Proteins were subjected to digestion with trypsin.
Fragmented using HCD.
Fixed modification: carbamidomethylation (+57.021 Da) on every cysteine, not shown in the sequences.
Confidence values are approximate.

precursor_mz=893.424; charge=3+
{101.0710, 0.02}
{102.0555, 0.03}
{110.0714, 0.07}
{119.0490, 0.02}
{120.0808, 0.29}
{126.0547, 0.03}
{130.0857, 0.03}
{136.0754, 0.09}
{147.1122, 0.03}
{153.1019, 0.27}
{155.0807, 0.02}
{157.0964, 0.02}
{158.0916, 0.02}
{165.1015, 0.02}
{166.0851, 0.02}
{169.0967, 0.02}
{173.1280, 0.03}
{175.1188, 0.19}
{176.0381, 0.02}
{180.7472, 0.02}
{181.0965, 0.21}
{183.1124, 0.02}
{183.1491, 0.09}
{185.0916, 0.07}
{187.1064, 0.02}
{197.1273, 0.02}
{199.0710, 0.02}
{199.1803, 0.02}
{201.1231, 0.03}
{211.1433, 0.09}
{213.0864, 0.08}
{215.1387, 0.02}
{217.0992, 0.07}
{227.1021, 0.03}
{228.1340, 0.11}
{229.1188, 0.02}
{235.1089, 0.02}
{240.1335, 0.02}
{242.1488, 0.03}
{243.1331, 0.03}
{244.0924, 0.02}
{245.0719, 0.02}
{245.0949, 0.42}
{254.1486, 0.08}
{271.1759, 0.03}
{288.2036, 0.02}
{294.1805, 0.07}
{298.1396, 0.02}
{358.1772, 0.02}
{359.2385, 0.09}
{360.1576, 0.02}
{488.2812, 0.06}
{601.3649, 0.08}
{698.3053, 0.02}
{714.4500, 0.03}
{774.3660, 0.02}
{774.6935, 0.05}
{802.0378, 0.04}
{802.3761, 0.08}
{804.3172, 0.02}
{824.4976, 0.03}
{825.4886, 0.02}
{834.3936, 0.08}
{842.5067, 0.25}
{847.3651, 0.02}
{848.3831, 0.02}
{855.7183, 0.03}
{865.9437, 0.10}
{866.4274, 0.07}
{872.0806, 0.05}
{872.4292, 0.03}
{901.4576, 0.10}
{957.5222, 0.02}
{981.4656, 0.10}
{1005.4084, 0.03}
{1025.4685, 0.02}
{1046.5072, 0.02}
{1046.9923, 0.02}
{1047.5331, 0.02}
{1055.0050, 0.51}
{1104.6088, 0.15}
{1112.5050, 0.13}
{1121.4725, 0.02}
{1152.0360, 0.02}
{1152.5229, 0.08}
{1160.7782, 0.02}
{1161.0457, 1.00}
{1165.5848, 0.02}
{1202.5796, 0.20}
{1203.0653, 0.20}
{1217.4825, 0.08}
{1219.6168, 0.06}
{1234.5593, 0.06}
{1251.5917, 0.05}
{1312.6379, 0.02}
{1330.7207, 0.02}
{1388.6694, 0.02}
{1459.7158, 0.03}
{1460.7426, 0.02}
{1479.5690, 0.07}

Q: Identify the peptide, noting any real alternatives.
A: IPM[+15.9949]PDFCAPREEDFDQLLEALR
ID confidence: near certain, 99%

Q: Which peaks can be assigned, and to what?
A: 175.1188 (y1); 288.2036 (y2); 359.2385 (y3); 488.2812 (y4); 601.3649 (y5); 714.4500 (y6); 842.5067 (y7); 957.5222 (y8); 1104.6088 (y9); 1219.6168 (y10); 865.9437 (y14^2+); 901.4576 (y15^2+); 981.4656 (y16^2+); 1055.0050 (y17^2+); 1112.5050 (y18^2+); 1161.0457 (y19^2+); 774.3660 (y19^3+); 1234.5593 (y20^2+); 211.1433 (b2); 358.1772 (b3); 158.0916 (y1-NH3); 271.1759 (y2-NH3); 824.4976 (y7-H2O); 825.4886 (y7-NH3); 1459.7158 (y12-H2O); 1152.0360 (y19-H2O^2+); 1152.5229 (y19-NH3^2+); 294.1805 (b3-CH4SO); 183.1491 (a2); 169.0967 (AP internal); 185.0916 (PD-CO internal); 213.0864 (PD internal); 215.1387 (LE-CO internal); 217.0992 (PM[+15.9949]-CO internal); 242.1488 (QL internal); 243.1331 (LE internal); 244.0924 (DQ internal); 245.0949 (PM[+15.9949] internal); 101.0710 (immonium Q); 102.0555 (immonium E); 120.0808 (immonium F); 774.6935 (y19^3+ 13C)